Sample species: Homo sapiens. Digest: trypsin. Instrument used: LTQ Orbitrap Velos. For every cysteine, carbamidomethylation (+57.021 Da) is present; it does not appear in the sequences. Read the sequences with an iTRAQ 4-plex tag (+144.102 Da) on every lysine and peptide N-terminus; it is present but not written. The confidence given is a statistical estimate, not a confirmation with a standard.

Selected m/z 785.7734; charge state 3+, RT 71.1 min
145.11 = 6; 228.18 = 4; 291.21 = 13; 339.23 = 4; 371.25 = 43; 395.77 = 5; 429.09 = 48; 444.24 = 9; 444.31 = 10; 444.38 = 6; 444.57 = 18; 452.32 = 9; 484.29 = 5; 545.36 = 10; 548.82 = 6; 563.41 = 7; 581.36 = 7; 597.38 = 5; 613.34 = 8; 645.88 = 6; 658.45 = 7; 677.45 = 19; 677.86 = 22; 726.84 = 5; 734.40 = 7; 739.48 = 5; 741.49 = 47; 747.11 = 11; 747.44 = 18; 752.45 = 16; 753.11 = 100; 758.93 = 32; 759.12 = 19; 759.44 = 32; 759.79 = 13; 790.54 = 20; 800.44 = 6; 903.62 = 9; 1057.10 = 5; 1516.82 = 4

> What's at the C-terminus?
Lysine, K.

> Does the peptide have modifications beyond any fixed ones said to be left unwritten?
Yes. Present: phosphorylation on T5.

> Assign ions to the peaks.
145.11 whole tag, 291.21 y1, 339.23 y3++, 371.25 b5-H3PO4++, 395.77 y4++, 452.32 y5++, 484.29 b7-H3PO4++, 545.36 b3, 548.82 b8-H3PO4++, 563.41 y2, 581.36 y7++, 613.34 b9-H3PO4++, 645.88 y8++, 658.45 b4, 677.45 y3, 677.86 b10-H3PO4++, 734.40 b11-H3PO4++, 741.49 b5-H3PO4, 753.11 precursor-H3PO4+++, 758.93 y10++, 759.44 y10++ iso1, 790.54 y4, 800.44 y11-H3PO4++, 903.62 y5

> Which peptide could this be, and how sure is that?
GAKLT[+79.9663]PEEEEILNKK
ID confidence: 0.99

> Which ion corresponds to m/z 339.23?
The ion y3++ accounts for m/z 339.23: the last 3 residues (NKK), charge 2+.

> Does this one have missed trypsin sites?
After K3 and K14; 2 in total.

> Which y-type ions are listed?
y1, y2, y3, y4, y5, y7, y8 and y10.